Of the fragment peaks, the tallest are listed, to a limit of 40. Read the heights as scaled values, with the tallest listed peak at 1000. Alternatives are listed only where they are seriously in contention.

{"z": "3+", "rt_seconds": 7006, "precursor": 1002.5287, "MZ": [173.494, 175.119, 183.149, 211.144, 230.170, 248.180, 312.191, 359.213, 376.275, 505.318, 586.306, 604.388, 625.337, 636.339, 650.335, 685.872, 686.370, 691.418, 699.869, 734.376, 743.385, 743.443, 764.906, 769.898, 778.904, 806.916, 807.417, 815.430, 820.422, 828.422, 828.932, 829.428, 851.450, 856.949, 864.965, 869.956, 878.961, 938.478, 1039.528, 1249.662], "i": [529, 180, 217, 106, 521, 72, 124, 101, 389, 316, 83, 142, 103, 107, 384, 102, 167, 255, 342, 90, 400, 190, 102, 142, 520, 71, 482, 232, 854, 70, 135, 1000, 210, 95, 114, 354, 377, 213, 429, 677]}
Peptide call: (+229.16)-ETSRPNWAQVSATVPITSC(+57.02)SVEK(+229.16) 99%
PTMs: a TMT 6/10/11-plex tag on the N-terminus, carbamidomethylation on C19 and a TMT 6/10/11-plex tag on K23 | Theoretical neutral mass: 3004.5694 Da | Error: -1.7 ppm | Matched intensity: 77% | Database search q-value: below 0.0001 | Residues whose order the peaks leave open: T2-A8, P15-I16
Peak labels:
376.275: y1
505.318: y2
604.388: y3
691.418: y4
851.450: y5
938.478: y6
1039.528: y7
1249.662: y9
625.337: y9²⁺
359.213: b1
586.306: b8²⁺
650.335: b9²⁺
699.869: b10²⁺
743.385: b11²⁺
778.904: b12²⁺
829.428: b13²⁺
878.961: b14²⁺
686.370: b4-NH3
734.376: b11-H2O²⁺
769.898: b12-H2O²⁺
820.422: b13-H2O²⁺
869.956: b14-H2O²⁺
183.149: int PI-CO
211.144: int PI
312.191: int PIT
230.170: cleaved tag

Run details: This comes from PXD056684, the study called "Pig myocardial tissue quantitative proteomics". Origin (species): Sus scrofa domesticus. Conditions of this sample: strain: Large White; material: myocardial tissue. Proteins were proteolysed with trypsin. Fragmentation: HCD; instrument: Orbitrap Fusion.